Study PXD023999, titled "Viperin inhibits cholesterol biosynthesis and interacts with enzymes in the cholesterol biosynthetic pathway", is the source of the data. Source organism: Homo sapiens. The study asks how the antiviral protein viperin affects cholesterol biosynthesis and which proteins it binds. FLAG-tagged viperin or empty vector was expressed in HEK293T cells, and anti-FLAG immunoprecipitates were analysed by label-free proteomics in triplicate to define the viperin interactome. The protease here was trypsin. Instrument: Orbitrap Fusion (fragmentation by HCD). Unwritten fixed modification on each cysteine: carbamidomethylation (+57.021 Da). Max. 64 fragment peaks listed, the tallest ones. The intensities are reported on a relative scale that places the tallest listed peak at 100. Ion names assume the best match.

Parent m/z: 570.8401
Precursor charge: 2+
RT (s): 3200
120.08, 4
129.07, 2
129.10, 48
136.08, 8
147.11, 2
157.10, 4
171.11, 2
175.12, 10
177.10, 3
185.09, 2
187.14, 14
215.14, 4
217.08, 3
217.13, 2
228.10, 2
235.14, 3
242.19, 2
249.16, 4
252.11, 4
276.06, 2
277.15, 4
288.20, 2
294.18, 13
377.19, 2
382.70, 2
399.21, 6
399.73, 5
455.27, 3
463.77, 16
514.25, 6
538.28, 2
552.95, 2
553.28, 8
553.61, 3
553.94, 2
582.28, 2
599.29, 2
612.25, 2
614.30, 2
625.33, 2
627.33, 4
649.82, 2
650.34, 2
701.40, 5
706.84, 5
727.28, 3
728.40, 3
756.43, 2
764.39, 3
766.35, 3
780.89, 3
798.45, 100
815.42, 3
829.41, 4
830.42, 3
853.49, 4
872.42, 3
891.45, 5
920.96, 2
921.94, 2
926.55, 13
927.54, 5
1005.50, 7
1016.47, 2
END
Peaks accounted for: 175.12 y1 +R | 288.20 y2 +L | 701.40 y6 | 798.45 y7 +P | 399.73 y7^2 | 926.55 y8 +K | 463.77 y8^2 | 215.14 b2 +TL | 455.27 y8-NH3^2 | 187.14 a2 | 242.19 int(LK)
Top candidate: TLKPEGNILR, probability 0.98
Modifications: none
Monoisotopic mass: 1139.6663 Da
Matched intensity: 44%
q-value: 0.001
Source protein: Ribosome biogenesis protein NOP53 (NOP53, Q9NZM5)
Protein's organism: Homo sapiens
Observed mass: 1139.666 Da
Order not shown by the fragments: T1-L2, E5-I8